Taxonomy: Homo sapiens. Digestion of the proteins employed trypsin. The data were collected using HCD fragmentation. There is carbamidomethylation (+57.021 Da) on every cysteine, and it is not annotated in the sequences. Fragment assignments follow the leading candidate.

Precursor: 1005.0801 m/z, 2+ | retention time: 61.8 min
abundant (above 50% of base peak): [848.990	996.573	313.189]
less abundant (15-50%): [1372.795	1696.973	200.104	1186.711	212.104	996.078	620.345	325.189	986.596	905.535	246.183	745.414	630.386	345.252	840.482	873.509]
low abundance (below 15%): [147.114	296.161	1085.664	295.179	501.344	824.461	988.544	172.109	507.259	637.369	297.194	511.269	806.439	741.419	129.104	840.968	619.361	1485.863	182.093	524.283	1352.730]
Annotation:
y1 +K	147.114
y2 +V	246.183
y3 +V	345.252
y5 +GV	501.344
y6 +E	630.386
y7 +D	745.414
y8 +K	873.509
y9 +L	986.596
y10 +V	1085.664
y11 +T	1186.711
y12 +W	1372.795
y15 +PNI	1696.973
y15++	848.990
y16++ +L	905.535
b2 +QA	200.104
b3 +L	313.189
b5 +PN	524.283
b6 +I	637.369
y1-H2O	129.104
y15-NH3++	840.482
b2-H2O	182.093
b3-H2O	295.179
b3-NH3	296.161
b5-NH3	507.259
b6-H2O	619.361
b6-NH3	620.345
a2	172.109
precursor-H2O++	996.078
precursor-NH3++	996.573
PN internal	212.104
LPN internal	325.189
PNIW internal	511.269
Likeliest peptide: QALPNIWTVLKDEGVVVK (near certain, 99%)
Mods: none
Chemical formula: C93H153N23O26
Theoretical neutral mass: 2008.1357 Da
Precursor error: +4.9 ppm
Explained intensity: 93%
Bonds covered: 14 of 17
Protein match: Poly(A)-specific ribonuclease PNLDC1 (PNLDC1, Q8NA58)
Measured neutral mass: 2008.146 Da
Residues whose order the peaks leave open: Q1-A2, P4-N5, G14-V15